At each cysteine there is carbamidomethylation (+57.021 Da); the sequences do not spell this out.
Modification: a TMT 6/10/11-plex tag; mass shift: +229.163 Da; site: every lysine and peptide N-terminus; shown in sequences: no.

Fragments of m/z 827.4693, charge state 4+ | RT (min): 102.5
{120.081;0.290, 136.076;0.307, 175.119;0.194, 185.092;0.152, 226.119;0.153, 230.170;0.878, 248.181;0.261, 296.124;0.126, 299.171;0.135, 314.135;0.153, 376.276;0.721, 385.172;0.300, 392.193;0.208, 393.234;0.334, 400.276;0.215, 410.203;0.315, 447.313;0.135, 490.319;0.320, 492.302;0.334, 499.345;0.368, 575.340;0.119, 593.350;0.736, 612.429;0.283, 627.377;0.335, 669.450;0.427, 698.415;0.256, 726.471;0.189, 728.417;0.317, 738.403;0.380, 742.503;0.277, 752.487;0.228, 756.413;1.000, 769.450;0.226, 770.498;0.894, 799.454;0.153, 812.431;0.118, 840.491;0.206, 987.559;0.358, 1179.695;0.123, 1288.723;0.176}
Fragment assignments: 120.081 imm F | 185.092 int. PS | 226.119 int. QP | 230.170 tag ion | 296.124 int. PSE-H2O | 314.135 int. PSE | 376.276 y1 | 385.172 int. PSEA | 400.276 b2 | 410.203 int. PPSQ | 490.319 y2 | 499.345 b3 | 612.429 b4 | 627.377 y3 | 669.450 b5 | 698.415 y4 | 728.417 y12-NH3++ | 742.503 a6 | 752.487 b6-H2O | 769.450 y5 | 770.498 b6 | 840.491 y6 | 987.559 y7 | 1179.695 b10 | 1288.723 y10
Leading candidate: GIVLGTPPSQPSEAVATALSTIFAAAHNK
How sure: 0.99
Formula: C143[13C]8H246N36[15N]2O44 | Precursor mass error: +2.8 ppm | Share of listed intensity explained: 64% | Cleavages seen: 14 of 28 | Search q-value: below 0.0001

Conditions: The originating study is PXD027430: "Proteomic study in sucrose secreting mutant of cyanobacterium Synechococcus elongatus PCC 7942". The specimen is from Synechococcus elongatus PCC 7942 = FACHB-805. The peptides come from proteins digested with trypsin. MS/MS acquired on Q Exactive HF.